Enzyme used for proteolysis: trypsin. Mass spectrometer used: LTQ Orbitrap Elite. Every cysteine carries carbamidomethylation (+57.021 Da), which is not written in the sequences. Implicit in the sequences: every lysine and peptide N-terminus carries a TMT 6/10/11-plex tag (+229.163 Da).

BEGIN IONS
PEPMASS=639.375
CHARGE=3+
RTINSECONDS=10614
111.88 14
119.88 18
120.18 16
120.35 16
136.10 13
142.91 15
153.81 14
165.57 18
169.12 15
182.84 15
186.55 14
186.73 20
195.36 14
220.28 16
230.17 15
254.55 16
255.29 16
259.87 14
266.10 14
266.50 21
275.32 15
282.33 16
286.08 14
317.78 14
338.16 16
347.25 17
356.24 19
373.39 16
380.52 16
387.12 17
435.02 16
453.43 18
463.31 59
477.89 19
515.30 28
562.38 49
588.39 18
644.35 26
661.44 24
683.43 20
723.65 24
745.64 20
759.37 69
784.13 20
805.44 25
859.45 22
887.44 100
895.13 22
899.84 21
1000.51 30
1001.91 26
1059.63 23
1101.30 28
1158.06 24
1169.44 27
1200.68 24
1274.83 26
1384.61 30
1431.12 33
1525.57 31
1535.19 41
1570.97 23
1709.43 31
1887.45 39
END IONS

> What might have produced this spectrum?
DGLEDQLLAAVVSK
Estimated confidence: 99%
Not ruled out: -

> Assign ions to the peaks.
463.31 y2, 562.38 y3, 661.44 y4, 515.30 b3, 644.35 b4, 759.37 b5, 887.44 b6, 1000.51 b7, 230.17 tag ion

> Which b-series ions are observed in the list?
b3, b4, b5, b6 and b7.

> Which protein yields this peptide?
Dynein heavy chain, axonemal (MGAL_10B063050, A0A8B6DPS1), residues 3556 to 3569 (not unique: other genes encoding it, 1).

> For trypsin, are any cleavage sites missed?
None.

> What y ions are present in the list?
y2, y3 and y4.